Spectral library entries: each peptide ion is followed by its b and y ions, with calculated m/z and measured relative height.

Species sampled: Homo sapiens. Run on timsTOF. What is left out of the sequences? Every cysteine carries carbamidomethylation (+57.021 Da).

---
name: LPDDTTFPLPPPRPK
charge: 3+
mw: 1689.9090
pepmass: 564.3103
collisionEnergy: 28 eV
peaks:
  - {mz: 346.216, intensity: 79, label: "y6 2+"}
  - {mz: 441.198, intensity: 34, label: "b4"}
  - {mz: 497.319, intensity: 50, label: "y4"}
  - {mz: 594.372, intensity: 47, label: "y5"}
  - {mz: 691.425, intensity: 100, label: "y6"}
  - {mz: 790.362, intensity: 29, label: "b7"}
  - {mz: 887.415, intensity: 32, label: "b8"}
  - {mz: 901.562, intensity: 45, label: "y8"}

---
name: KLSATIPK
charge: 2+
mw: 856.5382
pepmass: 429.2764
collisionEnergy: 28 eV
peaks:
  - {mz: 244.166, intensity: 75, label: "y2"}
  - {mz: 329.218, intensity: 48, label: "b3"}
  - {mz: 357.250, intensity: 39, label: "y3"}
  - {mz: 400.255, intensity: 68, label: "b4"}
  - {mz: 458.297, intensity: 52, label: "y4"}
  - {mz: 501.303, intensity: 16, label: "b5"}
  - {mz: 529.334, intensity: 100, label: "y5"}
  - {mz: 614.387, intensity: 59, label: "b6"}
  - {mz: 616.366, intensity: 46, label: "y6"}
  - {mz: 729.451, intensity: 43, label: "y7"}

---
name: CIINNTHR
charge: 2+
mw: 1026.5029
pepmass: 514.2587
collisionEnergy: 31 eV
peaks:
  - {mz: 274.122, intensity: 48, label: "b2"}
  - {mz: 312.178, intensity: 32, label: "y2"}
  - {mz: 413.226, intensity: 47, label: "y3"}
  - {mz: 501.249, intensity: 29, label: "b4"}
  - {mz: 527.268, intensity: 23, label: "y4"}
  - {mz: 615.292, intensity: 27, label: "b5"}
  - {mz: 641.311, intensity: 100, label: "y5"}
  - {mz: 716.340, intensity: 18, label: "b6"}
  - {mz: 754.395, intensity: 91, label: "y6"}
  - {mz: 853.398, intensity: 12, label: "b7"}
  - {mz: 867.480, intensity: 13, label: "y7"}

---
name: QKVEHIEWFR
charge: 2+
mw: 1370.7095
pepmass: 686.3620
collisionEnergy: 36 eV
peaks:
  - {mz: 356.229, intensity: 97, label: "b3"}
  - {mz: 485.272, intensity: 52, label: "b4"}
  - {mz: 508.267, intensity: 45, label: "y3"}
  - {mz: 622.331, intensity: 74, label: "b5"}
  - {mz: 637.309, intensity: 100, label: "y4"}
  - {mz: 750.393, intensity: 92, label: "y5"}
  - {mz: 887.452, intensity: 62, label: "y6"}
  - {mz: 1016.495, intensity: 93, label: "y7"}
  - {mz: 1115.563, intensity: 21, label: "y8"}

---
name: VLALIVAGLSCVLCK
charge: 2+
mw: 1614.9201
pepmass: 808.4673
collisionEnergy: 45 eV
peaks:
  - {mz: 397.281, intensity: 91, label: "b4"}
  - {mz: 420.228, intensity: 81, label: "y3"}
  - {mz: 510.365, intensity: 74, label: "b5"}
  - {mz: 519.296, intensity: 77, label: "y4"}
  - {mz: 609.433, intensity: 100, label: "b6"}
  - {mz: 679.327, intensity: 97, label: "y5"}
  - {mz: 766.359, intensity: 60, label: "y6"}
  - {mz: 879.443, intensity: 65, label: "y7"}
  - {mz: 936.464, intensity: 59, label: "y8"}
  - {mz: 1007.501, intensity: 92, label: "y9"}
  - {mz: 1106.570, intensity: 85, label: "y10"}
  - {mz: 1332.738, intensity: 50, label: "y12"}

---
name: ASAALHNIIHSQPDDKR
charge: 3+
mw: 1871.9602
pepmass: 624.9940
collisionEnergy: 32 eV
peaks:
  - {mz: 301.151, intensity: 60, label: "b4"}
  - {mz: 303.214, intensity: 41, label: "y2"}
  - {mz: 418.241, intensity: 46, label: "y3"}
  - {mz: 514.785, intensity: 31, label: "b10 2+"}
  - {mz: 548.281, intensity: 34, label: "y9 2+"}
  - {mz: 558.301, intensity: 48, label: "b11 2+"}
  - {mz: 622.331, intensity: 100, label: "b12 2+"}
  - {mz: 630.321, intensity: 27, label: "y5"}
  - {mz: 661.844, intensity: 63, label: "y11 2+"}
  - {mz: 665.337, intensity: 44, label: "b7"}
  - {mz: 730.374, intensity: 39, label: "y12 2+"}
  - {mz: 758.379, intensity: 5, label: "y6"}
  - {mz: 778.421, intensity: 24, label: "b8"}
  - {mz: 785.884, intensity: 46, label: "b15 2+"}
  - {mz: 822.434, intensity: 23, label: "y14 2+"}
  - {mz: 845.411, intensity: 16, label: "y7"}
  - {mz: 857.953, intensity: 38, label: "y15 2+"}
  - {mz: 891.505, intensity: 37, label: "b9"}
  - {mz: 901.469, intensity: 45, label: "y16 2+"}

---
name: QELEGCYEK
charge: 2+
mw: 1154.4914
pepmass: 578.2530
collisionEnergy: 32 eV
peaks:
  - {mz: 276.155, intensity: 41, label: "y2"}
  - {mz: 371.193, intensity: 40, label: "b3"}
  - {mz: 439.219, intensity: 35, label: "y3"}
  - {mz: 557.257, intensity: 30, label: "b5"}
  - {mz: 599.249, intensity: 42, label: "y4"}
  - {mz: 656.271, intensity: 100, label: "y5"}
  - {mz: 785.313, intensity: 93, label: "y6"}
  - {mz: 898.398, intensity: 55, label: "y7"}
  - {mz: 1009.393, intensity: 10, label: "b8"}
  - {mz: 1027.440, intensity: 23, label: "y8"}

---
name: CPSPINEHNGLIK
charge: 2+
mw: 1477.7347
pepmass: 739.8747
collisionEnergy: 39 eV
peaks:
  - {mz: 260.197, intensity: 50, label: "y2"}
  - {mz: 373.281, intensity: 100, label: "y3"}
  - {mz: 924.490, intensity: 76, label: "y8"}
  - {mz: 1049.447, intensity: 62, label: "b9"}
  - {mz: 1106.468, intensity: 60, label: "b10"}
  - {mz: 1219.552, intensity: 86, label: "b11"}

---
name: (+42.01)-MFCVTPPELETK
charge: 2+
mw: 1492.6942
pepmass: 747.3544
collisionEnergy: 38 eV
peaks:
  - {mz: 321.127, intensity: 37, label: "b2"}
  - {mz: 481.157, intensity: 23, label: "b3"}
  - {mz: 490.287, intensity: 46, label: "y4"}
  - {mz: 681.273, intensity: 37, label: "b5"}
  - {mz: 716.383, intensity: 16, label: "y6"}
  - {mz: 813.435, intensity: 100, label: "y7"}
  - {mz: 914.483, intensity: 13, label: "y8"}
  - {mz: 1013.551, intensity: 62, label: "y9"}
  - {mz: 1173.582, intensity: 33, label: "y10"}

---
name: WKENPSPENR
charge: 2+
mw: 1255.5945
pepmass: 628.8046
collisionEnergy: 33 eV
peaks:
  - {mz: 444.224, intensity: 100, label: "b3"}
  - {mz: 515.257, intensity: 67, label: "y4"}
  - {mz: 558.267, intensity: 76, label: "b4"}
  - {mz: 602.289, intensity: 50, label: "y5"}
  - {mz: 655.320, intensity: 33, label: "b5"}
  - {mz: 699.342, intensity: 90, label: "y6"}
  - {mz: 742.352, intensity: 62, label: "b6"}
  - {mz: 813.385, intensity: 35, label: "y7"}
  - {mz: 942.428, intensity: 68, label: "y8"}
  - {mz: 1082.490, intensity: 45, label: "b9"}

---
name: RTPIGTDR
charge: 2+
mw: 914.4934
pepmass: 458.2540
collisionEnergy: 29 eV
peaks:
  - {mz: 290.146, intensity: 83, label: "y2"}
  - {mz: 391.194, intensity: 61, label: "y3"}
  - {mz: 448.215, intensity: 100, label: "y4"}
  - {mz: 468.293, intensity: 94, label: "b4"}
  - {mz: 525.314, intensity: 78, label: "b5"}
  - {mz: 561.299, intensity: 53, label: "y5"}
  - {mz: 626.362, intensity: 96, label: "b6"}
  - {mz: 658.352, intensity: 72, label: "y6"}
  - {mz: 741.389, intensity: 76, label: "b7"}
  - {mz: 759.400, intensity: 78, label: "y7"}

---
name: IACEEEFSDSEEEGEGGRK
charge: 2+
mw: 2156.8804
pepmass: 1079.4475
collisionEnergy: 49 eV
peaks:
  - {mz: 345.159, intensity: 58, label: "b3"}
  - {mz: 417.257, intensity: 100, label: "y4"}
  - {mz: 546.299, intensity: 92, label: "y5"}
  - {mz: 603.244, intensity: 65, label: "b5"}
  - {mz: 732.287, intensity: 61, label: "b6"}
  - {mz: 732.363, intensity: 38, label: "y7"}
  - {mz: 861.406, intensity: 73, label: "y8"}
  - {mz: 879.355, intensity: 85, label: "b7"}
  - {mz: 966.387, intensity: 52, label: "b8"}
  - {mz: 990.449, intensity: 44, label: "y9"}
  - {mz: 1168.446, intensity: 72, label: "b10"}
  - {mz: 1192.508, intensity: 27, label: "y11"}
  - {mz: 1279.540, intensity: 24, label: "y12"}
  - {mz: 1426.531, intensity: 48, label: "b12"}